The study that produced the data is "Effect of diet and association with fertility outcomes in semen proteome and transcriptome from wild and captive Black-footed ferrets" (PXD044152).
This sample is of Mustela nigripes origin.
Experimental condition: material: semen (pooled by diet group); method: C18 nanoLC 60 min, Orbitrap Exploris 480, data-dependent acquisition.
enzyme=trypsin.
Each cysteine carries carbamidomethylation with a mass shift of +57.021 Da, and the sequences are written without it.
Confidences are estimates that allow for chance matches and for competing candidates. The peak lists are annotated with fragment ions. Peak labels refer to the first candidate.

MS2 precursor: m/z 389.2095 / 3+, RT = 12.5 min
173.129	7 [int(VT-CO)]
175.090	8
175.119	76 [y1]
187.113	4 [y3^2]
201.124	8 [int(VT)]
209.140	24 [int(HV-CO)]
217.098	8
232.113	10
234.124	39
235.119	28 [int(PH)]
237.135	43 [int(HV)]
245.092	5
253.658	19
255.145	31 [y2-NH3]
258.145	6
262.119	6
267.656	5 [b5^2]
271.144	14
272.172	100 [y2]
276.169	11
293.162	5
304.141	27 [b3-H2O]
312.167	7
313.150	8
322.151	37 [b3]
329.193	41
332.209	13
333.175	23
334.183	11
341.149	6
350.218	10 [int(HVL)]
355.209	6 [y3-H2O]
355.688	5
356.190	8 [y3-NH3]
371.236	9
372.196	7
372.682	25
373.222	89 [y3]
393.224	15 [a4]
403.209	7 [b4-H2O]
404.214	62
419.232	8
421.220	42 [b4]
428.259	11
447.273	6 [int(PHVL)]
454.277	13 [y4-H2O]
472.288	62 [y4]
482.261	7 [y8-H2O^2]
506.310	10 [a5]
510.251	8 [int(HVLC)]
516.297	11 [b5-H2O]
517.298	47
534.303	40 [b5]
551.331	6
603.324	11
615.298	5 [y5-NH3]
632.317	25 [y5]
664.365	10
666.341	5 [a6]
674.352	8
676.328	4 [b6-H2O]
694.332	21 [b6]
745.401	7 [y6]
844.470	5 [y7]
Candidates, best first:
#1 SPHVLCVTPR (confident, 99%)
Modified residues: only the fixed ones
Elemental formula: C50H84N16O14S
Bonds covered: 7 of 9
Neutral mass: 1164.607 Da
Residues the ladder does not order: S1-H3